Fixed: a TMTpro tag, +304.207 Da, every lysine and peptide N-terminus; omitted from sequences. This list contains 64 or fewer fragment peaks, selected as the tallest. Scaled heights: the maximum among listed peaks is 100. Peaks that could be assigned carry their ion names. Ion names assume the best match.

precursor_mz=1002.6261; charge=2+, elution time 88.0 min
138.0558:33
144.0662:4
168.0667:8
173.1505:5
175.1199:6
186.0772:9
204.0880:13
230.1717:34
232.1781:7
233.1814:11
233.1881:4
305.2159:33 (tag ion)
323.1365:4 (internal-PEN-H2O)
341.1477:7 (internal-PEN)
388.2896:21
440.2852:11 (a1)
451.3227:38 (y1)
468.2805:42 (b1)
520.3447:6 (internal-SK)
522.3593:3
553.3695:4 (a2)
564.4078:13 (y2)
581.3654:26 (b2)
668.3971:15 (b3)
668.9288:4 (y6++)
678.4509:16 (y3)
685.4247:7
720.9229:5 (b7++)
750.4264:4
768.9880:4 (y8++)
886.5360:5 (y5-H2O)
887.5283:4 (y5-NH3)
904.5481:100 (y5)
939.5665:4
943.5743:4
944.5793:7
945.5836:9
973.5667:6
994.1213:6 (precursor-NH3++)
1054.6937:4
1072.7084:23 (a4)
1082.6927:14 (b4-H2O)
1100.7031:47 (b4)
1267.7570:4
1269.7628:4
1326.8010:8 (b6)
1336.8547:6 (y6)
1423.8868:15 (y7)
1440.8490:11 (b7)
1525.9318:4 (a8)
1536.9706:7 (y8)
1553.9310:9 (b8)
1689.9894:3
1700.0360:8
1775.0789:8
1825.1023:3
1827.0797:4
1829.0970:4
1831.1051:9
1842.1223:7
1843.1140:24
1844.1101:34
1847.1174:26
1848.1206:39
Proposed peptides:
1) YISKPENLK - 99%
Modified residues: only the fixed ones | Chemical formula: C74[13C]21H157N15[15N]6O24 | Bond coverage: 7 of 8 | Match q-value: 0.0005 | Neutral mass: 2003.238 Da | Order not shown by the fragments: P5-E6

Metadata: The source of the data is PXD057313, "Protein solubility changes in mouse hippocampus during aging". Sample species: Mus musculus. Recorded for this sample: run type: fraction series; material: hippocampus; fraction: 20. For digestion, trypsin was used. The peptide ions were fragmented by HCD; the mass spectrometer was Orbitrap Exploris 480.